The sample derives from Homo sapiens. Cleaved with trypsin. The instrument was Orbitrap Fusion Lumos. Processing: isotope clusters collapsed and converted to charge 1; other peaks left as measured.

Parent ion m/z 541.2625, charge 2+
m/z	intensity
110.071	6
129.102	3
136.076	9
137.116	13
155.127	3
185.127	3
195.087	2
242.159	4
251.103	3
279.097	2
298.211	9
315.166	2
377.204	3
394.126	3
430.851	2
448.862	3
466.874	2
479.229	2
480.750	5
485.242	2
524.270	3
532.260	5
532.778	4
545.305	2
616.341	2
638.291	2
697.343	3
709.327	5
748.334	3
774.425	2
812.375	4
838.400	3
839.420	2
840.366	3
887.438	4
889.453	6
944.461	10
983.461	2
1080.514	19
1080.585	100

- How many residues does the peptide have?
  10 residues.

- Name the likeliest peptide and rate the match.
  * HGSNIEAMSK(+8.01) (confidence 0.99)

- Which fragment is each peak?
  110.071 Imm-H
137.116 y1-H2O+
155.127 y1+
195.087 b2+
242.159 y2+
532.260 p-H2O++
638.291 b6+
709.327 b7+
812.375 a8+
840.366 b8+
887.438 y8+
944.461 y9+

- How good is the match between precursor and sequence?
  Expected m/z 541.2629; deviation -0.8 ppm.

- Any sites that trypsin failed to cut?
  None present.

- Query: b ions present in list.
  b2, b6, b7 and b8.

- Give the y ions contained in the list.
  y1, y2, y8 and y9.